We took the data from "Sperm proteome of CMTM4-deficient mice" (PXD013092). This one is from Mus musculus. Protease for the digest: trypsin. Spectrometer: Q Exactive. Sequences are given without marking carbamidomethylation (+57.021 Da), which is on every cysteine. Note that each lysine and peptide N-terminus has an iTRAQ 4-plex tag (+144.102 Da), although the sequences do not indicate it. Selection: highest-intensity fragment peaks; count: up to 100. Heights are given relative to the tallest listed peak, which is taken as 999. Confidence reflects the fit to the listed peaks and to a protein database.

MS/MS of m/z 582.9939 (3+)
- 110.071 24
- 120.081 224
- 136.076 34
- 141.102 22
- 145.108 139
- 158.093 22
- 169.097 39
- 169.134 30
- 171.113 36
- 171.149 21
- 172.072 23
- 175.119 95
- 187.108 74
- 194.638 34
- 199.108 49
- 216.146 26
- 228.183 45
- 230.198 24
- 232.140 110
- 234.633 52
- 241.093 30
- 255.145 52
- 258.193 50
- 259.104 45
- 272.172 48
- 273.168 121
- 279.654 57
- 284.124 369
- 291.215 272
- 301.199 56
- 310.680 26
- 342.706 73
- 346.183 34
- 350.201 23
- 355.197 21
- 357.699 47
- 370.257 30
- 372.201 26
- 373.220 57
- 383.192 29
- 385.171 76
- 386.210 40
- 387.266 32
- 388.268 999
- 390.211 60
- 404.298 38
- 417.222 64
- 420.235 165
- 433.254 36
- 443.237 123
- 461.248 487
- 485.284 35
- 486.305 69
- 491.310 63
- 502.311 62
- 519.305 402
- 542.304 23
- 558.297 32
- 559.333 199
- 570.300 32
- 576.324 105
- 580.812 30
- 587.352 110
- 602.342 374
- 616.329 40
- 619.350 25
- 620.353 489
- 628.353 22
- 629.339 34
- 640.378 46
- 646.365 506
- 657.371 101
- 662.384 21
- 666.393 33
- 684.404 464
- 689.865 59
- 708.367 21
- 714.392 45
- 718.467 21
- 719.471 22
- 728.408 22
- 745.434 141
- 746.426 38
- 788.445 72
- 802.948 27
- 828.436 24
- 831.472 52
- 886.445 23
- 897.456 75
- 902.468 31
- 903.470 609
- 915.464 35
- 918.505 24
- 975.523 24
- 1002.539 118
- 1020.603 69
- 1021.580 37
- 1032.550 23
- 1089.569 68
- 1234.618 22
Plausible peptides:
#1 QFVTPADVVSGNPK	firm, 99%
PTMs: only the fixed ones
Formula: C73[13C]6H127N19[15N]2O23
Calculated monoisotopic mass: 1745.9556 Da
Precursor error: +2.5 ppm
Cleavages seen: 12 of 13
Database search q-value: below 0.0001
Neutral mass: 1745.960 Da
Order not fixed by the main ion series: P5-A6
Marked peaks:
291.215 y1+
388.268 y2+
194.638 y2++
502.311 y3+
559.333 y4+
646.365 y5+
745.434 y6+
373.220 y6++
273.168 b1+
420.235 b2+
519.305 b3+
620.353 b4+
788.445 b6+
903.470 b7+
1002.539 b8+
370.257 y2-H2O+
485.284 y3-NH3+
542.304 y4-NH3+
628.353 y5-H2O+
629.339 y5-NH3+
728.408 y6-NH3+
602.342 b4-H2O+
886.445 b7-NH3+
491.310 a3+
141.102 PA-CO internal
169.097 PA internal
171.113 TP-CO internal
172.072 GN internal
187.108 VS internal
199.108 TP internal
241.093 SGN-H2O internal
259.104 SGN internal
284.124 PAD internal
383.192 PADV internal
385.171 TPAD internal
120.081 imm. F
145.108 cleaved tag